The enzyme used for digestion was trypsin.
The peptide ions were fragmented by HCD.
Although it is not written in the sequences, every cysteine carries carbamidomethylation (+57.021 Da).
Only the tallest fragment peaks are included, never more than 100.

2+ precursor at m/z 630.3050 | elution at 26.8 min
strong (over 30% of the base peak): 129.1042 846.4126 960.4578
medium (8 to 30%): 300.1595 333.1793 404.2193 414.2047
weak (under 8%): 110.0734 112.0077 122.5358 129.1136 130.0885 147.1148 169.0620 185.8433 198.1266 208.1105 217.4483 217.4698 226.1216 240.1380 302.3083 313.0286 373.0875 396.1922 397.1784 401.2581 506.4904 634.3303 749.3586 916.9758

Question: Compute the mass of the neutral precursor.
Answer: 1258.595 Da, the result of (m/z minus 1.00728) times 2.

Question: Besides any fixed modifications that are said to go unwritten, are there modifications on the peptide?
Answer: Yes, modified as follows: acetylation on the N-terminus.

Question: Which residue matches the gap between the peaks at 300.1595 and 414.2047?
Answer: With a residue mass of 114.0429, asparagine (N) matches the gap of 114.0452.

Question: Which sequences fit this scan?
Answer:
1. (+42.01)-EKNPDMVAGEK, probability 99%

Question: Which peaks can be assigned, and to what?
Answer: 129.10 y1-H2O, 130.09 y1-NH3, 147.11 y1, 300.16 b2, 333.18 y3, 396.19 b3-H2O, 397.18 b3-NH3, 404.22 y4, 414.20 b3, 634.33 y6, 749.36 y7, 846.41 y8, 960.46 y9

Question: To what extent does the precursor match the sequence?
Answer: The theoretical m/z is 630.3005, which gives an error of +7.2 ppm.

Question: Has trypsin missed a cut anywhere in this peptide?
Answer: 1 left uncut: after K2.